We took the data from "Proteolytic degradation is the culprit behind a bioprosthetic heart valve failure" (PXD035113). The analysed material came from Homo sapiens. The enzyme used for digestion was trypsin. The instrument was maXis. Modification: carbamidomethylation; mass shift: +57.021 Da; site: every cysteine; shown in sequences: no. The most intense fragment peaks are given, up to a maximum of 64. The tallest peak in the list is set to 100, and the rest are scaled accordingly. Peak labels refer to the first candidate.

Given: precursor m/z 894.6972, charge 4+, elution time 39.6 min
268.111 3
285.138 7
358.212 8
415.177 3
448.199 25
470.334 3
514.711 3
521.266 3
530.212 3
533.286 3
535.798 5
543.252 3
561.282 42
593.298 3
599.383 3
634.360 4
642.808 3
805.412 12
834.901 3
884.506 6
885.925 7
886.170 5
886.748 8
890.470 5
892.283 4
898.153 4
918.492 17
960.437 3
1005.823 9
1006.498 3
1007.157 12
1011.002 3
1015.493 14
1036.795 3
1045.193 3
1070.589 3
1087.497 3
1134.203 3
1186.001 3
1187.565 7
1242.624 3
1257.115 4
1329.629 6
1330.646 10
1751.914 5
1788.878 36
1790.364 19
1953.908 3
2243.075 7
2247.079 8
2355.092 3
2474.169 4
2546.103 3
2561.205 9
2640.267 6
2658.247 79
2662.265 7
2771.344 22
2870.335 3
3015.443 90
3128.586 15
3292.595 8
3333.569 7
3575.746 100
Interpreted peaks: b2 285.138, int(LPF) 358.212, b3 448.199, y4 470.334, int(PSTED) 530.212, a4 533.286, y9 2+ 535.798, b4 561.282, y5 599.383, b6 805.412, y8 884.506, y22 3+ 886.748, b7 918.492, y25 3+ 1005.823, y16-H2O 2+ 1006.498, y16 2+ 1015.493, y9 1070.589, y22 2+ 1329.629, y14 1751.914, y19-H2O 2355.092, y20 2474.169, y21 2561.205, y22-H2O 2640.267, y22 2658.247, y23 2771.344, y25 3015.443, precursor 3575.746
Top candidate: FHYLPFLPSTEDVYDCRVEHWGLDEPLLK
Confidence: high
Mods: only the fixed ones
Elemental formula: C167H239N39O47S
Explained intensity: 69%
Cleavages seen: 13 of 28
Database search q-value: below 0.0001
Measured neutral mass: 3574.760 Da